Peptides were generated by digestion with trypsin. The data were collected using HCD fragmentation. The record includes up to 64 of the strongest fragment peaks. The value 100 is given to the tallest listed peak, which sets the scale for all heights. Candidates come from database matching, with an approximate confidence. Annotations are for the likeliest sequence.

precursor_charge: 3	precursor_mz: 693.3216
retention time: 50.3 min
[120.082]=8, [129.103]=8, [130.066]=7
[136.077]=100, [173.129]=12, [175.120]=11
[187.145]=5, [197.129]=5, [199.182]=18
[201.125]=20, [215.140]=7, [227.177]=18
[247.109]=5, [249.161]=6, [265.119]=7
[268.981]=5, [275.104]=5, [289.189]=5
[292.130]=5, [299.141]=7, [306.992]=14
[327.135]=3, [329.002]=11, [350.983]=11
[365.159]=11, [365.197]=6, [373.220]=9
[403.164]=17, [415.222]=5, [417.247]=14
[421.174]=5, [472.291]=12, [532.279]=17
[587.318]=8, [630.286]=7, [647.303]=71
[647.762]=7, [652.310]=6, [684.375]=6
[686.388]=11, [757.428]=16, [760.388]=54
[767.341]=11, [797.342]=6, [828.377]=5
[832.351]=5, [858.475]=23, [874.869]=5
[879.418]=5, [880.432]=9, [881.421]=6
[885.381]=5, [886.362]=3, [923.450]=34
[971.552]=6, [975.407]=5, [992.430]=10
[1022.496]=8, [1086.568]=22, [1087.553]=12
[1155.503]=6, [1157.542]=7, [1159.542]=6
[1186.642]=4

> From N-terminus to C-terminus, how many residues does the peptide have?
17 residues in total.

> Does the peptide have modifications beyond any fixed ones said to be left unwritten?
Yes, it has deamidation on N13.

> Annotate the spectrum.
175.120 -> y1 | 417.247 -> y3 | 532.279 -> y4 | 647.303 -> y5 | 760.388 -> y6 | 923.450 -> y7 | 1157.542 -> y9 | 421.174 -> b3 | 992.430 -> b9 | 1155.503 -> b10 | 275.104 -> b2-H2O | 403.164 -> b3-H2O | 630.286 -> b5-H2O | 832.351 -> b7-H2O | 975.407 -> b9-NH3 | 265.119 -> a2 | 292.130 -> internal YQ | 299.141 -> internal YY-CO | 327.135 -> internal YY | 136.077 -> imm. Y

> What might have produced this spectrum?
EYQLNDSAAYYLN[+0.9840]DLER (confidence 99%)

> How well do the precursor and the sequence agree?
The deviation from the calculated m/z of 693.3165 is +7.4 ppm.

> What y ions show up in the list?
y1, y3, y4, y5, y6, y7 and y9.